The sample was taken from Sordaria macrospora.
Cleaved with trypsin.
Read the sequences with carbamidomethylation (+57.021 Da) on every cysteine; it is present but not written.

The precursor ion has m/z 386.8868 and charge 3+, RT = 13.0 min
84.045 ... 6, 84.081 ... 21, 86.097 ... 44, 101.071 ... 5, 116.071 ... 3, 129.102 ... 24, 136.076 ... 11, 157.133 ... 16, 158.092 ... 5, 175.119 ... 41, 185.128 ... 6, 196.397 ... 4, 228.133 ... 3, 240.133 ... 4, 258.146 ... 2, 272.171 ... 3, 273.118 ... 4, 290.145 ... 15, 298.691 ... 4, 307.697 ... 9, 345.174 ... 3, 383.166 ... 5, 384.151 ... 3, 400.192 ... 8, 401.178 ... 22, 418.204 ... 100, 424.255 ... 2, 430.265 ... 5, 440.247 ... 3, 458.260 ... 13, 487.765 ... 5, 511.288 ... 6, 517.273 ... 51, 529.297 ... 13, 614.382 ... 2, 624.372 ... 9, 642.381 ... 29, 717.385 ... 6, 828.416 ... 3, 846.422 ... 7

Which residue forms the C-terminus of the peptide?
Arginine, i.e. R.

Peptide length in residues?
The peptide has 10 residues.

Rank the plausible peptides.
ALKESLVQDR - 99%

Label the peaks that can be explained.
Imm-E-H2O 84.045 | Imm-K-NH3 84.081 | Imm-L/I 86.097 | Imm-Q 101.071 | a2 157.133 | y1-NH3 158.092 | y1 175.119 | b2 185.128 | int. VQ 228.133 | int. KE-H2O 240.133 | int. KE 258.146 | y2-NH3 273.118 | y2 290.145 | int. KES 345.174 | y3-H2O 400.192 | y3-NH3 401.178 | y3 418.204 | b4-H2O 424.255 | int. LKES 458.260 | y8^2 487.765 | b5-H2O 511.288 | y4 517.273 | b5 529.297 | a6 614.382 | b6-H2O 624.372 | b6 642.381 | y6 717.385 | y7-H2O 828.416 | y7 846.422